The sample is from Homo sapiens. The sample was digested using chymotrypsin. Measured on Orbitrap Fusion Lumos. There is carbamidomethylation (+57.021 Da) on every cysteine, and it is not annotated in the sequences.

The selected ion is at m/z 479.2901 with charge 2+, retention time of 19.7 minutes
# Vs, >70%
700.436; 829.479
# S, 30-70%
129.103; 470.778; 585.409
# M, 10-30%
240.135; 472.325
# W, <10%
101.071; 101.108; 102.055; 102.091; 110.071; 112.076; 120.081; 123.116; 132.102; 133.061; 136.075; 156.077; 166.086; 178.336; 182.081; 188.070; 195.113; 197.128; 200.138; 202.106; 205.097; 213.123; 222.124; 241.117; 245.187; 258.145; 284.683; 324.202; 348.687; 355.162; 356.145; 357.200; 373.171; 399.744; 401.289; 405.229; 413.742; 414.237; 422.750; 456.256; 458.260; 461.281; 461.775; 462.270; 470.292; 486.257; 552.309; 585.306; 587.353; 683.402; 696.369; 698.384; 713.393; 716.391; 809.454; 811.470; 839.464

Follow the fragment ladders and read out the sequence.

For precursor m/z 479.2901 and charge 2+: neutral mass 956.566 Da.

From a start of water plus a proton (19.018), the y ions read from the C-terminal end:
y1 132.102: +113.084 = L/I
y2 245.187: +113.085 = L/I
y3 401.289: +156.102 = R
y4 472.325: +71.036 = A
y5 585.409: +113.084 = L/I
y6 700.436: +115.027 = D
y7 829.479: +129.043 = E
Last y -> MH+ (whole peptide): 128.09 = K

b fragments, read from the N-terminus, starting with one proton (1.007):
b2 258.145: +257.138 = a gap, perhaps E + K, or R + T
b3 373.171: +115.026 = D
b4 486.257: +113.086 = L/I
b6 713.393: +227.136 = a gap, perhaps A + R, or L/I + N, or Q + V
Delta mass, final b ion to full peptide (MH+ minus water): 226.17 = tentatively L/I + L/I

The matched peptide is KEDLARLL, calculated mass 956.565 Da. The masses do not tell L from I, so that choice is not read from the ladders.

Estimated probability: 99%
Ions assigned: 101.108: a1; 102.055: immonium E; 132.102: y1; 240.135: b2-H2O; 241.117: b2-NH3; 245.187: y2; 258.145: b2; 348.687: b6-NH3 2+; 355.162: b3-H2O; 356.145: b3-NH3; 357.200: b6 2+; 373.171: b3; 401.289: y3; 405.229: b7-NH3 2+; 413.742: b7 2+; 456.256: DLAR internal; 458.260: a4; 470.778: precursor-NH3 2+; 472.325: y4; 486.257: b4; 585.409: y5; 683.402: y6-NH3; 696.369: b6-NH3; 700.436: y6; 713.393: b6; 809.454: b7-NH3; 811.470: y7-H2O; 829.479: y7